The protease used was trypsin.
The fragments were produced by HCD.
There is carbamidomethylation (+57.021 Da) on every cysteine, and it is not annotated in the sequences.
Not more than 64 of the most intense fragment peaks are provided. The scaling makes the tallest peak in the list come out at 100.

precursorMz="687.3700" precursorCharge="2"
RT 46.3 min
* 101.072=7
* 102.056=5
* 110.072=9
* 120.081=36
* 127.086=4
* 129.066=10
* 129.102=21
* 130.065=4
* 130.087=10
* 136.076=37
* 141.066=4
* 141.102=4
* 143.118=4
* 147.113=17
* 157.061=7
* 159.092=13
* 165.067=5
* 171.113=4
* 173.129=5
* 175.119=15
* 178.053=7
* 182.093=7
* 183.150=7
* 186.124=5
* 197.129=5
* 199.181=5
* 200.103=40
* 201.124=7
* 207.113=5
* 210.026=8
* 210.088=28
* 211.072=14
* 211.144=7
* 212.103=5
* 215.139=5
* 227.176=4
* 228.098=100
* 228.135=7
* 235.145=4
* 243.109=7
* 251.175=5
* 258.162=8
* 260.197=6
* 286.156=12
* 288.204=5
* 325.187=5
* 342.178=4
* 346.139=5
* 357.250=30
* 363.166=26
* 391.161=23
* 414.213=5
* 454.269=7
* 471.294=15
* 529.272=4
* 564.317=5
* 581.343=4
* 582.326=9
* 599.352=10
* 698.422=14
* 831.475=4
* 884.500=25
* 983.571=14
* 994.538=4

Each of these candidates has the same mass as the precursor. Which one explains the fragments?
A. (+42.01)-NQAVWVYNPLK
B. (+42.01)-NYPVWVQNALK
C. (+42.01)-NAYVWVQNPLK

It is C, (+42.01)-NAYVWVQNPLK. The number of matched b and y ions is 5 for A, 3 for B and 11 for C.

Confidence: good
Assignments:
ion	m/z
immonium Q	101.072
a1	129.066
y1-18	129.102
y1-17	130.087
immonium Y	136.076
y1	147.113
b1	157.061
immonium W	159.092
int(PL-28)	183.150
a2	200.103
b2-18	210.088
b2-17	211.072
int(PL)	211.144
int(NP)	212.103
b2	228.098
int(VQ)	228.135
int(QN)	243.109
int(VW-28)	258.162
y2	260.197
int(VW)	286.156
int(NPL)	325.187
int(VQN)	342.178
y3	357.250
a3	363.166
b3	391.161
int(WVQ)	414.213
y4-17	454.269
y4	471.294
y5-17	582.326
y5	599.352
y6	698.422
y7	884.500
y8	983.571